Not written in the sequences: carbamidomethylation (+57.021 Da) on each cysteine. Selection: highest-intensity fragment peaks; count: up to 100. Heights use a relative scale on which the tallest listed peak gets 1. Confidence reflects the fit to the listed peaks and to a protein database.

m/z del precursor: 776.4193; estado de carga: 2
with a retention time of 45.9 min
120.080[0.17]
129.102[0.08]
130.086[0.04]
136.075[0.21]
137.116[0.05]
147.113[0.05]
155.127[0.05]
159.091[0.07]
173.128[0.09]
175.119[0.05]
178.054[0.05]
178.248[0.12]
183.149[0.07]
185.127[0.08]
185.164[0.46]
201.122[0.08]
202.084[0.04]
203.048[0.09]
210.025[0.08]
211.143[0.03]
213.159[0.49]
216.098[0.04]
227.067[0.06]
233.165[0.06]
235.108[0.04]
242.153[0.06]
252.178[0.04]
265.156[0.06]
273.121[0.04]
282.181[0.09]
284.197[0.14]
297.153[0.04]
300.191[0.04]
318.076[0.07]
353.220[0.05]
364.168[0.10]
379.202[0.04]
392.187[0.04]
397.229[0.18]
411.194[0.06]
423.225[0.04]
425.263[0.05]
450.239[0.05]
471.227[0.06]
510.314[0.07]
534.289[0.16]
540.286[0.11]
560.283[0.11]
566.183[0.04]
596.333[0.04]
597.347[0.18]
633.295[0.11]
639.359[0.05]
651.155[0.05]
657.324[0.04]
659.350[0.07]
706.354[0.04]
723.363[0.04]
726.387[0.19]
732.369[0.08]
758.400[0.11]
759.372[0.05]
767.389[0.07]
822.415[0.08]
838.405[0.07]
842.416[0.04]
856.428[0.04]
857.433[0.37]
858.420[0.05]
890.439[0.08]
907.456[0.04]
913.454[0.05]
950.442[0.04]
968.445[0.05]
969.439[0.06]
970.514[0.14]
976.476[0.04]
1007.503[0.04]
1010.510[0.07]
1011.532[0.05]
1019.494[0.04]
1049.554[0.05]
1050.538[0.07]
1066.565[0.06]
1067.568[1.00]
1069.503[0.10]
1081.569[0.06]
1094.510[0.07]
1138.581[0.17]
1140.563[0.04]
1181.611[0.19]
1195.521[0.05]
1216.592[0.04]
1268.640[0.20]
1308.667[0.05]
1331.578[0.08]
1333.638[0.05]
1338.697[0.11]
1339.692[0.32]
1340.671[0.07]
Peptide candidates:
#1 VLASNPIMESIGNAK(+8) (prob. 99%)
Modified residues: a heavy SILAC label on K15
Formula: C60[13C]6H114N16[15N]2O22S
Intensity explained: 52%
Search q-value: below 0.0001
From protein: Unconventional myosin-Va (MYO5A, Q9Y4I1)
Residues: 196-210
Residues whose order the peaks leave open: V1-L2, G12-A14
Matched peaks: y1-H2O+ 137.116 | y1+ 155.127 | SI-CO internal 173.128 | PI-CO internal 183.149 | LA internal 185.127 | a2+ 185.164 | SI internal 201.122 | SN internal 202.084 | PI internal 211.143 | b2+ 213.159 | ASN internal 273.121 | b3+ 284.197 | b4-H2O+ 353.220 | y4+ 397.229 | PIME internal 471.227 | y5+ 510.314 | y10++ 534.289 | y6+ 597.347 | y7+ 726.387 | y8+ 857.433 | y9+ 970.514 | y10-H2O+ 1049.554 | y10-NH3+ 1050.538 | y10+ 1067.568 | b11-NH3+ 1138.581 | y11+ 1181.611 | y12+ 1268.640 | b13-H2O+ 1308.667 | y13+ 1339.692

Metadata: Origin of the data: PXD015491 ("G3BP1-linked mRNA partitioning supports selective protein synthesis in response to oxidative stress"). Sample species: Homo sapiens. The study asks how the stress granule nucleator G3BP1 partitions mRNAs and proteins under arsenite-induced oxidative stress in prostate cancer PC-3 cells. For proteomics, APEX proximity labelling compared heavy SILAC cells expressing APEX-G3BP1 with light SILAC cells expressing empty APEX vector, with or without arsenite. Biotinylated proteins were pulled down with streptavidin and the light and heavy samples were mixed per run. Recorded for this sample: strain: PC-3; material: cells; extract: streptavidin pull-down of APEX-biotinylated proteins; silac mix: light empty-vector APEX control and heavy APEX-G3BP1. Proteolytic enzyme: trypsin. Run on Orbitrap Fusion Lumos, fragmented with HCD.